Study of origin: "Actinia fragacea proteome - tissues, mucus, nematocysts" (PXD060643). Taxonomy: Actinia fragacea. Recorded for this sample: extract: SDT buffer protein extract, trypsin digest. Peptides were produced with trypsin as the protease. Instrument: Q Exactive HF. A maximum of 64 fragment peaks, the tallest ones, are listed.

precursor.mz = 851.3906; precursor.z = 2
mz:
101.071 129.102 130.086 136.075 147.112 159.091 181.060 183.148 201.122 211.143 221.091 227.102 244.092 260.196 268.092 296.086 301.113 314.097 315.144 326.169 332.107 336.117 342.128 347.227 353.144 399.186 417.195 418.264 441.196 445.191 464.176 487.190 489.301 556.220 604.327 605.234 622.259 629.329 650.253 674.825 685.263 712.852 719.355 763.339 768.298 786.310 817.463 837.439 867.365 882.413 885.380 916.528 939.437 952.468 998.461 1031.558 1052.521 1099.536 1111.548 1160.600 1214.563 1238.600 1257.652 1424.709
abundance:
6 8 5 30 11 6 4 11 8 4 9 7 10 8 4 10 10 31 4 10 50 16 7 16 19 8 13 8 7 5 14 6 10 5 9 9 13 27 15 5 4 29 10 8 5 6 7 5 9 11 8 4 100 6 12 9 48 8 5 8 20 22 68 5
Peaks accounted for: 101.071 (Imm-Q), 129.102 (y1-H2O), 130.086 (y1-NH3), 136.075 (Imm-Y), 147.112 (y1), 159.091 (Imm-W), 201.122 (int(SL)), 221.091 (b2), 244.092 (int(DQ)), 260.196 (y2), 301.113 (int(GDQ)), 315.144 (int(QW)), 336.117 (b3), 347.227 (y3), 418.264 (y4), 464.176 (b4), 487.190 (int(GDQW)), 489.301 (y5), 604.327 (y6), 622.259 (a5), 650.253 (b5), 674.825 (y12-H2O²⁺), 719.355 (y7), 763.339 (b6), 882.413 (y8), 939.437 (y9), 1052.521 (y10), 1238.600 (y11)
Top candidate: YGDQWIGYDDAASLK (high, 99%)
PTMs: none
Calculated monoisotopic mass: 1700.7682 Da
Precursor mass error: -0.9 ppm
Share of listed intensity explained: 49%
Cleavages seen: 13 of 14
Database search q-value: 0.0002
Source protein: Acidic mammalian chitinase-like (LOC116288316, A0A6P8HE76)
Measured neutral mass: 1700.767 Da
Peptide ends: one end was not made by the enzyme
Residues whose order the peaks leave open: Y1-G2